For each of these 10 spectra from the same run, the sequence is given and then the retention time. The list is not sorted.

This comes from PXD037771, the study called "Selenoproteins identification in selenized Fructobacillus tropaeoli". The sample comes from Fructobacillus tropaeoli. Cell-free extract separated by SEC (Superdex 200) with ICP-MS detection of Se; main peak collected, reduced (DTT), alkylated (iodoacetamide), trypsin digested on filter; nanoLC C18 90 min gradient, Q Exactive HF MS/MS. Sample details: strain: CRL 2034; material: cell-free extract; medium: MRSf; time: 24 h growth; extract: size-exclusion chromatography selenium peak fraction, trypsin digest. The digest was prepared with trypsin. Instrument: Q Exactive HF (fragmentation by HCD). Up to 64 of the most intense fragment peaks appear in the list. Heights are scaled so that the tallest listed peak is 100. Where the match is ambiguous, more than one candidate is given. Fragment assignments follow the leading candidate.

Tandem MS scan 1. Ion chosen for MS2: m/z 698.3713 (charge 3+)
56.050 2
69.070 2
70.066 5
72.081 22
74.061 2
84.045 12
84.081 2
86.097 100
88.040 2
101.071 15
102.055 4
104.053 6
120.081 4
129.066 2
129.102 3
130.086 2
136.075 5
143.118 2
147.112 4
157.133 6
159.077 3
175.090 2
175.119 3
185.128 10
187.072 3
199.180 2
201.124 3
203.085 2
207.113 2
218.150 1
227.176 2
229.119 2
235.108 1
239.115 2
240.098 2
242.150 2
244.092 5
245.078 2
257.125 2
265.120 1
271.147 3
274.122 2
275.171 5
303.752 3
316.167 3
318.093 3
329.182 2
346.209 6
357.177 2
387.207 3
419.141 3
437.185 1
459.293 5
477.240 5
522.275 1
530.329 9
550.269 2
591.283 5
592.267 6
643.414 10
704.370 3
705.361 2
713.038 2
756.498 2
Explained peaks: 147.112 [y1 +K], 74.061 [y1^2], 218.150 [y2 +A], 275.171 [y3 +G], 346.209 [y4 +A], 459.293 [y5 +L], 530.329 [y6 +A], 643.414 [y7 +L], 756.498 [y8 +L], 185.128 [b2 +IA], 316.167 [b3 +M], 387.207 [b4 +A], 550.269 [b5 +Y], 129.102 [y1-H2O], 130.086 [y1-NH3], 201.124 [y2-NH3], 329.182 [y4-NH3], 157.133 [a2], 522.275 [a5], 129.066 [int. AG], 175.090 [int. AM-CO], 199.180 [int. LL-CO], 203.085 [int. AM], 207.113 [int. AY-CO], 227.176 [int. LL], 229.119 [int. DL], 235.108 [int. AY], 242.150 [int. LQ], 257.125 [int. QQ], 265.120 [int. YT], 274.122 [int. AMA], 318.093 [int. SDD], 357.177 [int. DLQ], 419.141 [int. TSDD], 437.185 [int. AMAY], 84.045 [immonium Q-NH3], 84.081 [immonium K-NH3], 86.097 [immonium L/I], 88.040 [immonium D], 101.071 [immonium Q], 104.053 [immonium M], 136.075 [immonium Y]
Putative peptide: IAMAYTSDDLQQLLALAGAK
Conf.: 99%
Eluted at 72.9 min

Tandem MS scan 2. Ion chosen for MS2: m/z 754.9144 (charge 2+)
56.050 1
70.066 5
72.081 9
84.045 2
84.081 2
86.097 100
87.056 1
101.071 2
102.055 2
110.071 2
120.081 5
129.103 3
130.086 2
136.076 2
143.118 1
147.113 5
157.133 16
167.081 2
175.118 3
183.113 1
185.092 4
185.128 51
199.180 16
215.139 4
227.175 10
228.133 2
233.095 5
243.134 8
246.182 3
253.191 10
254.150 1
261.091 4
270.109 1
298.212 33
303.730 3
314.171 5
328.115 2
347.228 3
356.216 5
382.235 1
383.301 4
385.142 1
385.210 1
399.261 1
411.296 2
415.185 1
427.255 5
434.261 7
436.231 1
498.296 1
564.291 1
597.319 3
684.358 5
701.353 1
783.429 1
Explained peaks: 147.113 [y1 +K], 246.182 [y2 +V], 347.228 [y3 +T], 434.261 [y4 +S], 597.319 [y5 +Y], 684.358 [y6 +S], 783.429 [y7 +V], 185.128 [b2 +LA], 298.212 [b3 +L], 411.296 [b4 +L], 129.103 [y1-H2O], 130.086 [y1-NH3], 157.133 [a2], 383.301 [a4], 199.180 [int. LL-CO], 215.139 [int. LE-CO], 227.175 [int. LL], 243.134 [int. LE], 314.171 [int. LEA], 356.216 [int. LLE], 415.185 [int. EADV], 427.255 [int. ALLE], 72.081 [immonium V], 84.045 [immonium E-H2O], 84.081 [immonium K-NH3], 86.097 [immonium L/I], 102.055 [immonium E], 136.076 [immonium Y]
Putative peptide: LALLEADVSYSTVK
Conf.: 99%
Eluted at 54.5 min

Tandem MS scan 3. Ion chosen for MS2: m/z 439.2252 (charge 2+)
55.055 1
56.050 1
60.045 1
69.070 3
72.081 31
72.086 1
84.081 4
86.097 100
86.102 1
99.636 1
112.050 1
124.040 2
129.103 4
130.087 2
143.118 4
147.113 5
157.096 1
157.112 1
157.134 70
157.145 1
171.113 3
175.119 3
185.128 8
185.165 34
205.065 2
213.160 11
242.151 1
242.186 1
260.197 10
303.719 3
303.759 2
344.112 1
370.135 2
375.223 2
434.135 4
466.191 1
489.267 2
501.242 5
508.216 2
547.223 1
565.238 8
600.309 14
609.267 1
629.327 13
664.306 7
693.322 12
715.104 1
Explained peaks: 147.113 [y1 +K], 260.197 [y2 +L], 375.223 [y3 +D], 489.267 [y4 +N], 693.322 [y6 +GM[Oxidation]], 185.128 [b2 +AI], 242.151 [b3 +G], 129.103 [y1-H2O], 130.087 [y1-NH3], 242.186 [y2-H2O], 629.327 [y6-CH4SO], 157.134 [a2], 143.118 [int. IG-CO], 171.113 [int. IG], 205.065 [int. GM[Oxidation]], 434.135 [int. GM[Oxidation]ND], 84.081 [immonium K-NH3], 86.097 [immonium L/I]
Putative peptide: AIGM[Oxidation]NDLK
Conf.: 99%
Eluted at 28.0 min

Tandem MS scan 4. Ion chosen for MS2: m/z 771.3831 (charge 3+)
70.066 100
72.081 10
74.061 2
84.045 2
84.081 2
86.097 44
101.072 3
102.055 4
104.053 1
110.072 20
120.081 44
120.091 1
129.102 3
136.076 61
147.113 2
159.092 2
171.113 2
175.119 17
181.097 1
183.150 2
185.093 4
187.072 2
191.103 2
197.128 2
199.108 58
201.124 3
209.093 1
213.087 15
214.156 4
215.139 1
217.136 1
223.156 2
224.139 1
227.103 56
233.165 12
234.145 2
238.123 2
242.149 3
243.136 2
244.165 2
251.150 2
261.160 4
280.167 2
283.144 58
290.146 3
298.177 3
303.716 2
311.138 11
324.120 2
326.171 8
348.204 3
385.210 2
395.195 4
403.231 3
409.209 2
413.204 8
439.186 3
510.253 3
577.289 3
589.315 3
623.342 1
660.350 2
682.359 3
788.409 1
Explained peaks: 175.119 [y1 +R], 290.146 [y2 +D], 403.231 [y3 +I], 589.315 [y4 +W], 660.350 [y5 +A], 788.409 [y6 +Q], 577.289 [y9^2 +HID], 682.359 [y11^2 +PI], 311.138 [b2 +YF], 283.144 [a2], 185.093 [int. SP], 199.108 [int. PE-CO], 201.124 [int. LS], 209.093 [int. PE-H2O], 213.087 [int. PD], 223.156 [int. IH-CO], 227.103 [int. PE], 251.150 [int. IH], 280.167 [int. LSP-H2O], 298.177 [int. LSP], 326.171 [int. PDL], 348.204 [int. PIH], 413.204 [int. PDLS], 439.186 [int. PEPD], 510.253 [int. PDLSP], 623.342 [int. PDLSPI], 70.066 [immonium P], 84.045 [immonium E-H2O], 86.097 [immonium L/I], 101.072 [immonium Q], 102.055 [immonium E], 110.072 [immonium H], 120.081 [immonium F], 136.076 [immonium Y], 159.092 [immonium W]
Putative peptide: YFPEPDLSPIHIDQAWIDR
Conf.: 99%
Eluted at 64.1 min

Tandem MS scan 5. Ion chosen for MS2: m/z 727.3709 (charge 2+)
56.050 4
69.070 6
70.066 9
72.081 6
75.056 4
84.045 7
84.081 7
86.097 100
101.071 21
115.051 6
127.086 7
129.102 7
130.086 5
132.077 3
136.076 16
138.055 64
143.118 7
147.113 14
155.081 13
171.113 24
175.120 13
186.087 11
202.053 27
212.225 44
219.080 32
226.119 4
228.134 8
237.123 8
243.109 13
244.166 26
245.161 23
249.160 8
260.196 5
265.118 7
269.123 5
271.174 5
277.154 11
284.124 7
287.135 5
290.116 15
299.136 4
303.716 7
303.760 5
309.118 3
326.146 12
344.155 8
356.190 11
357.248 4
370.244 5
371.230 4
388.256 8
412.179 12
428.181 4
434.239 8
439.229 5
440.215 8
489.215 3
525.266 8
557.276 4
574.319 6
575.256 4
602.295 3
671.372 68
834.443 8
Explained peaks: 147.113 [y1 +K], 260.196 [y2 +L], 388.256 [y3 +Q], 574.319 [y5 +GE], 671.372 [y6 +P], 834.443 [y7 +Y], 171.113 [b2 +IG], 228.134 [b3 +G], 356.190 [b4 +Q], 129.102 [y1-H2O], 130.086 [y1-NH3], 370.244 [y3-H2O], 371.230 [y3-NH3], 439.229 [b5-H2O], 440.215 [b5-NH3], 602.295 [b6-H2O], 143.118 [a2], 243.109 [int. GGQ], 269.123 [int. GQT-H2O], 284.124 [int. PGE], 287.135 [int. GQT], 344.155 [int. GGQT], 428.181 [int. TYY], 525.266 [int. PGEQL], 70.066 [immonium P], 84.045 [immonium E-H2O], 84.081 [immonium K-NH3], 86.097 [immonium L/I], 101.071 [immonium Q], 136.076 [immonium Y]
Putative peptide: IGGQTYYPGEQLK
Conf.: 99%
Eluted at 39.8 min

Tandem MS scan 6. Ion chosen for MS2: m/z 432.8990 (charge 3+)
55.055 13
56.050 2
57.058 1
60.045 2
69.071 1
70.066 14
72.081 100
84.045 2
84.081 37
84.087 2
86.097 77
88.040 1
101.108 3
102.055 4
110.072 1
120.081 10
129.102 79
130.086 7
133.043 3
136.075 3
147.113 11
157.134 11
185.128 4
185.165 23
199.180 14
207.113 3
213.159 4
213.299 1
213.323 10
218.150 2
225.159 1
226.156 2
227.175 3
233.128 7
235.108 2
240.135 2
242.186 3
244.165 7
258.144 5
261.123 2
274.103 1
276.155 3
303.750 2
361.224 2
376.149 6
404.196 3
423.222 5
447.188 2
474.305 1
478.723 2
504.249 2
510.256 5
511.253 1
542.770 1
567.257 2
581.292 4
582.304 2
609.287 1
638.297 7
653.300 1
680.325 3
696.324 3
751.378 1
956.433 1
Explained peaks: 147.113 [y1 +K], 276.155 [y2 +E], 423.222 [y3 +F], 510.256 [y4 +S], 581.292 [y5 +A], 696.324 [y6 +D], 956.433 [y8 +PY], 478.723 [y8^2], 542.770 [y9^2 +K], 213.159 [b2 +VI], 129.102 [y1-H2O], 130.086 [y1-NH3], 258.144 [y2-H2O], 185.165 [a2], 207.113 [int. SF-CO], 226.156 [int. KP], 233.128 [int. PY-CO], 235.108 [int. SF], 242.186 [int. IK], 261.123 [int. PY], 274.103 [int. DAS], 376.149 [int. PYD], 447.188 [int. PYDA], 504.249 [int. KPYD], 60.045 [immonium S], 70.066 [immonium P], 72.081 [immonium V], 84.045 [immonium E-H2O], 84.081 [immonium K-NH3], 86.097 [immonium L/I], 88.040 [immonium D], 101.108 [immonium K], 102.055 [immonium E], 120.081 [immonium F], 136.075 [immonium Y]
Putative peptide: VIKPYDASFEK
Conf.: 99%
Eluted at 35.8 min

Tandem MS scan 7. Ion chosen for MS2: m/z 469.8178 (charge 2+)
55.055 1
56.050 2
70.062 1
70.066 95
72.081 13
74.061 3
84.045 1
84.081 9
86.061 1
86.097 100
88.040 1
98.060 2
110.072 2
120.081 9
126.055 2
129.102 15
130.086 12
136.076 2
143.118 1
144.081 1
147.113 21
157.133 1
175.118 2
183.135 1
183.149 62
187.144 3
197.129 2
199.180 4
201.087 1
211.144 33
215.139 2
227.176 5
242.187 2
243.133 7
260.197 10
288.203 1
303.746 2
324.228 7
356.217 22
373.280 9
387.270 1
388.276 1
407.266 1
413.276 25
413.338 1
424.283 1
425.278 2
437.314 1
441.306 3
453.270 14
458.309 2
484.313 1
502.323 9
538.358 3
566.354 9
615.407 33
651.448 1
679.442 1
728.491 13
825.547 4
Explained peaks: 147.113 [y1 +K], 260.197 [y2 +L], 373.280 [y3 +L], 502.323 [y4 +E], 615.407 [y5 +I], 728.491 [y6 +I], 825.547 [y7 +P], 413.276 [y7^2], 211.144 [b2 +LP], 324.228 [b3 +I], 437.314 [b4 +I], 566.354 [b5 +E], 679.442 [b6 +L], 129.102 [y1-H2O], 130.086 [y1-NH3], 242.187 [y2-H2O], 484.313 [y4-H2O], 183.149 [a2], 538.358 [a5], 651.448 [a6], 199.180 [int. II-CO], 215.139 [int. IE-CO], 227.176 [int. II], 243.133 [int. IE], 356.217 [int. IIE], 453.270 [int. PIIE], 70.066 [immonium P], 84.045 [immonium E-H2O], 84.081 [immonium K-NH3], 86.097 [immonium L/I]
Putative peptide: LPIIELLK
Conf.: 99%
Eluted at 63.1 min

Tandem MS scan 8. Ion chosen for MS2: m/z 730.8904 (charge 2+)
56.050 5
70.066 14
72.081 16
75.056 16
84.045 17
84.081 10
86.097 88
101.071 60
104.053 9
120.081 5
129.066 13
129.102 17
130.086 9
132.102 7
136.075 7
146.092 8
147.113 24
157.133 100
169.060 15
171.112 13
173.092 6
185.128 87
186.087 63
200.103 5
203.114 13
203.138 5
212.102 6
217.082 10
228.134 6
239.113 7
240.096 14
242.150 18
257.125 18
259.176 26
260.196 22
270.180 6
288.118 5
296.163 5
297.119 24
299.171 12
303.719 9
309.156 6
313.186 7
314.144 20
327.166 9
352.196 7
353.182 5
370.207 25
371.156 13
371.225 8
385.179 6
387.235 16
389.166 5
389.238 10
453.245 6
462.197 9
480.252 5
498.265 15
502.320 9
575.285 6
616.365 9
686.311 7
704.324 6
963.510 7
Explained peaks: 147.113 [y1 +K], 260.196 [y2 +L], 389.238 [y3 +E], 502.320 [y4 +L], 616.365 [y5 +N], 963.510 [y8 +PSY], 185.128 [b2 +AL], 242.150 [b3 +G], 370.207 [b4 +Q], 498.265 [b5 +Q], 129.102 [y1-H2O], 130.086 [y1-NH3], 371.225 [y3-H2O], 352.196 [b4-H2O], 353.182 [b4-NH3], 480.252 [b5-H2O], 157.133 [a2], 171.112 [int. LG], 186.087 [int. GQ], 228.134 [int. NL], 257.125 [int. QQ], 299.171 [int. LGQ], 314.144 [int. GQQ], 462.197 [int. PSYN], 704.324 [int. PSYNLE], 70.066 [immonium P], 84.045 [immonium E-H2O], 84.081 [immonium K-NH3], 86.097 [immonium L/I], 101.071 [immonium Q], 136.075 [immonium Y]
Putative peptide: ALGQQPSYNLELK
Conf.: 99%
Eluted at 45.0 min

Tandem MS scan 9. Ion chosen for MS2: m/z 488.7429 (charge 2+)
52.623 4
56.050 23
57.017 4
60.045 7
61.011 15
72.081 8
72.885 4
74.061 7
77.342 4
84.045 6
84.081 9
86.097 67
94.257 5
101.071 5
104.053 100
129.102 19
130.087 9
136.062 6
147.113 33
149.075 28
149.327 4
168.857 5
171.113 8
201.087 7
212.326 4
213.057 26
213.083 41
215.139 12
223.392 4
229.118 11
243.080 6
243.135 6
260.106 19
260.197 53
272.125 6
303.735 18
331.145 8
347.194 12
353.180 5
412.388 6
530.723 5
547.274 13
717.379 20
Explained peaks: 147.113 [y1 +K], 347.194 [y3 +AE], 547.274 [y5 +AE], 717.379 [y7 +AV], 260.106 [b2 +MQ], 331.145 [b3 +A], 129.102 [y1-H2O], 130.087 [y1-NH3], 243.080 [b2-NH3], 272.125 [int. AEA], 72.081 [immonium V], 84.045 [immonium E-H2O], 84.081 [immonium K-NH3], 101.071 [immonium Q], 104.053 [immonium M]
Putative peptide: MQAVAEAEK
Conf.: 98%
Eluted at 25.8 min

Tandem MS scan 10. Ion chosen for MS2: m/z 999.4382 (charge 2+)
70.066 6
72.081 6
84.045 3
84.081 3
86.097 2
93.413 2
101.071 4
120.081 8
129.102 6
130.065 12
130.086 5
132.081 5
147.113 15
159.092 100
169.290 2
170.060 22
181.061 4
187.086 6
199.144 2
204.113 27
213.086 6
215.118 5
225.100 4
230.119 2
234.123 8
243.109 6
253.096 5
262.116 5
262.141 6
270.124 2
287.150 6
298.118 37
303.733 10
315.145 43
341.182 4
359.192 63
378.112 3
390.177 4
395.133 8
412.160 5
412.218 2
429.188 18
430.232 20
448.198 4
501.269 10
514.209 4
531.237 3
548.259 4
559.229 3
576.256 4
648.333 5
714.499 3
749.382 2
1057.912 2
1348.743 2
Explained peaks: 147.113 [y1 +K], 262.141 [y2 +D], 359.192 [y3 +P], 430.232 [y4 +A], 501.269 [y5 +A], 648.333 [y6 +F], 749.382 [y7 +T], 315.145 [b2 +WQ], 429.188 [b3 +N], 576.256 [b4 +F], 129.102 [y1-H2O], 130.086 [y1-NH3], 341.182 [y3-H2O], 412.218 [y4-H2O], 298.118 [b2-NH3], 412.160 [b3-NH3], 559.229 [b4-NH3], 287.150 [a2], 548.259 [a4], 213.086 [int. PD], 243.109 [int. QN], 390.177 [int. QNF], 448.198 [int. NFW], 70.066 [immonium P], 84.045 [immonium E-H2O], 84.081 [immonium K-NH3], 101.071 [immonium Q], 120.081 [immonium F], 159.092 [immonium W]
Putative peptide: WQNFWDEDQTFAAPDK
Conf.: 99%
Eluted at 58.9 min